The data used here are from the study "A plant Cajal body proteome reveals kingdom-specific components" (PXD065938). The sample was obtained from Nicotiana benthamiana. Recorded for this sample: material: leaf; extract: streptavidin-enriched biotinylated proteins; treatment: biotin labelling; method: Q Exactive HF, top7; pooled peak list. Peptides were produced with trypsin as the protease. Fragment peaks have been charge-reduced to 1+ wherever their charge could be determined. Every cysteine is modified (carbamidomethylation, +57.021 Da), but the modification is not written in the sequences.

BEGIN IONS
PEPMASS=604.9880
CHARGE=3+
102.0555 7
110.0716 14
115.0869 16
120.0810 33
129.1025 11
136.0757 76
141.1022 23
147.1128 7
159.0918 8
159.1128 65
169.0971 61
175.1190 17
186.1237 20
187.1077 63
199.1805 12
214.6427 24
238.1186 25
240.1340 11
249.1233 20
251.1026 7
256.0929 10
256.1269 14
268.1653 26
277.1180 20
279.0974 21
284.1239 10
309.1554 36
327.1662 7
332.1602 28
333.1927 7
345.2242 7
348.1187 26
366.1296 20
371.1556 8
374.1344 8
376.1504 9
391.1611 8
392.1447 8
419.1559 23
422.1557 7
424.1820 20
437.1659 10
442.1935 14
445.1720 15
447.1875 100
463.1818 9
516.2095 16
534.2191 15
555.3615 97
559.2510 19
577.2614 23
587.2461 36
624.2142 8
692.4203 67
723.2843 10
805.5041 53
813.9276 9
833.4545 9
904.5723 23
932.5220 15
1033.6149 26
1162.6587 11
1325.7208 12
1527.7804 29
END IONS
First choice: VSVSDYEEVLHPLGIR
Match confidence: 99%
Modifications: none; Formula: C81H129N21O26; Precursor mass error: +0.2 ppm; Share of listed intensity explained: 51%
Fragment annotation: y1 +R at 175.12, y3 +GI at 345.22, y5 +PL at 555.36, y6 +H at 692.42, y7 +L at 805.50, y8 +V at 904.57, y9 +E at 1033.61, y10 +E at 1162.66, y11 +Y at 1325.72, y13 +SD at 1527.78, y14^2+ +V at 813.93, b2 +VS at 187.11, b2-H2O at 169.10, b3-H2O at 268.17, a2 at 159.11, internal DY-CO at 251.10, internal DY at 279.10, internal SDY-H2O at 348.12, internal SDY at 366.13, internal YEE at 422.16, imm. E at 102.06, imm. H at 110.07, imm. Y at 136.08